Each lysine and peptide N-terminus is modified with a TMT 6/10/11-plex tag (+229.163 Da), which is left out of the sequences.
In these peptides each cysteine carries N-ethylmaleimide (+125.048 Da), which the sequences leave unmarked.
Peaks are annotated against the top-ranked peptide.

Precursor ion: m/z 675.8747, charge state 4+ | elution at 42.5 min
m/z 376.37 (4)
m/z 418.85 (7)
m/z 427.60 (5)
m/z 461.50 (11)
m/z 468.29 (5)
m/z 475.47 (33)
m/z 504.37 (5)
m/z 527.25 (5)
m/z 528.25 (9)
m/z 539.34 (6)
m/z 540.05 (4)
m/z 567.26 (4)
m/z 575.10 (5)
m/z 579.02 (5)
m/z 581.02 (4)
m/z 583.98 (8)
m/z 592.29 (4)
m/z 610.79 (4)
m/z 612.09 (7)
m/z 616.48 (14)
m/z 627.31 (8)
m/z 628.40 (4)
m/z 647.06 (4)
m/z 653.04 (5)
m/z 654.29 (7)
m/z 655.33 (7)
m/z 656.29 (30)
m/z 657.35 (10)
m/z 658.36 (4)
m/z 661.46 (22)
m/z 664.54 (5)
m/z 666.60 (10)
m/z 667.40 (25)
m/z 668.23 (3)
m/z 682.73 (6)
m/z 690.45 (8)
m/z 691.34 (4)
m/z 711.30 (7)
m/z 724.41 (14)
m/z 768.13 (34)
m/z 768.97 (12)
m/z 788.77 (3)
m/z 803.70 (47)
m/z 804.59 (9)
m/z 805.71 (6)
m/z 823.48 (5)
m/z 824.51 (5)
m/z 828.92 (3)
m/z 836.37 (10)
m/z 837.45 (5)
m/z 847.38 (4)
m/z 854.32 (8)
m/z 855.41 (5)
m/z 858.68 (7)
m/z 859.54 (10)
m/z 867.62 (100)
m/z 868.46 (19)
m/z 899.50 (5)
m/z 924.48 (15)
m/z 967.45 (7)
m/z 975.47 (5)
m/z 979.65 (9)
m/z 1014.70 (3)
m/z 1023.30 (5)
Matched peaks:
661.46: y11(2+)
768.13: y13(2+) +NV
803.70: y14(2+) +A
867.62: y15(2+) +Q
924.48: y16(2+) +I
616.48: y16(3+)
1023.30: y18(2+) +PT
656.29: b4
854.32: b6 +PT
967.45: b7 +I
690.45: b11(2+)
528.25: y4-17
836.37: b6-18
657.35: b4 13C
837.45: b6-18 13C
855.41: b6 13C
Potential peptides:
- APEEPTIQANVVGIHVDRQELR, 90%
Mods: only the fixed ones
Calculated monoisotopic mass: 2699.4558 Da
Mass error: +5.2 ppm
Explained intensity: 49%
Backbone bonds with an ion: 6 of 21
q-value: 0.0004
From protein: Cell surface glycoprotein MUC18 (Mcam, Q8R2Y2)
Residues the ladder does not order: A1-E4, P5-T6, N10-V11, V12-R22

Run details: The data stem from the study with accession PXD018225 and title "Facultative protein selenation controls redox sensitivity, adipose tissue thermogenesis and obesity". Sample from Mus musculus. Protein cleavage by trypsin. The instrument was LTQ Orbitrap Velos, and the fragmentation method was CID. Fragment masses are of low resolution, good to about 0.5 m/z.